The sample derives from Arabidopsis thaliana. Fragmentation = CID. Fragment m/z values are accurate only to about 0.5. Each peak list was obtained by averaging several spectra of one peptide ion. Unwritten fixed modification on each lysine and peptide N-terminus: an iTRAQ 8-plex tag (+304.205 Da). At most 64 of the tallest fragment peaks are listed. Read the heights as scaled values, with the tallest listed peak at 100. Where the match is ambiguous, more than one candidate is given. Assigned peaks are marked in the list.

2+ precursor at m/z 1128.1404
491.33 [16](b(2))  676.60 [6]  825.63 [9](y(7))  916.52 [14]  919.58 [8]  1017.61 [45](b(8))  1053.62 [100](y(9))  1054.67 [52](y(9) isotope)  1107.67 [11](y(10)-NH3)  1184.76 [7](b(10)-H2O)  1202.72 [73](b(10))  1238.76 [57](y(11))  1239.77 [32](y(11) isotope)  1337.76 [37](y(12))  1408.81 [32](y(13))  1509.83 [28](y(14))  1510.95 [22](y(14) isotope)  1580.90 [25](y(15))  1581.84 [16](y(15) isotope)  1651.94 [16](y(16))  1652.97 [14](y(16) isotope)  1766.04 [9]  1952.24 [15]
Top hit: GELAATAVNAPMVPLEVLR [secure, 99%]
Modified residues: only the fixed ones | Molecular formula: C93[13C]7H171N26[15N]O29S | Protein: D-3-phosphoglycerate dehydrogenase 3, chloroplastic (PGDH3, Q9LT69) | Residues: 350-368 | Order not shown by the fragments: G1-E2, N9-A10, P11-M12, V13-R19